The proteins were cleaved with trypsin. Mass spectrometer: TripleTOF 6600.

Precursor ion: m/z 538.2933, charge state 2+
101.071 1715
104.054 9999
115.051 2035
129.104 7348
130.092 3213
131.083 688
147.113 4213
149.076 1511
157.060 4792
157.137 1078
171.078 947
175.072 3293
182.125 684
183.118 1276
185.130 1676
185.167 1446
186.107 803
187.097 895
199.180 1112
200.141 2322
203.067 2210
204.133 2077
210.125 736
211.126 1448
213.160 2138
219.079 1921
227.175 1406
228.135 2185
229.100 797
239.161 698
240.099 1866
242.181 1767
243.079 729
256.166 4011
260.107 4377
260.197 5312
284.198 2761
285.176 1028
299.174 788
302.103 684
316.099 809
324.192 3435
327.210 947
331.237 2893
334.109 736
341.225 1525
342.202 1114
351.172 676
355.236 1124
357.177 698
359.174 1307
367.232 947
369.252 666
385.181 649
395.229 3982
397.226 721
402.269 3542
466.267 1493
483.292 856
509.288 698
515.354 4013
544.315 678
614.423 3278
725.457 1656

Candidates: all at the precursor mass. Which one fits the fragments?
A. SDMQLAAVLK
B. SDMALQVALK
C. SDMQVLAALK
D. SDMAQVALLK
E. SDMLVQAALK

Answer C: SDMQVLAALK. Ion types: b and y; matched: 5 for A, 5 for B, 8 for C, 4 for D and 6 for E.

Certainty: very strong
Annotation:
* 101.071 = Imm-Q
* 104.054 = Imm-M
* 129.104 = y1-H2O
* 147.113 = y1
* 175.072 = a2
* 203.067 = b2
* 256.166 = internal-LAA
* 260.197 = y2
* 284.198 = internal-VLA
* 316.099 = b3-H2O
* 331.237 = y3
* 334.109 = b3
* 355.236 = internal-VLAA
* 359.174 = internal-MQV
* 369.252 = internal-LAAL
* 402.269 = y4
* 515.354 = y5
* 614.423 = y6
* 725.457 = y7-NH3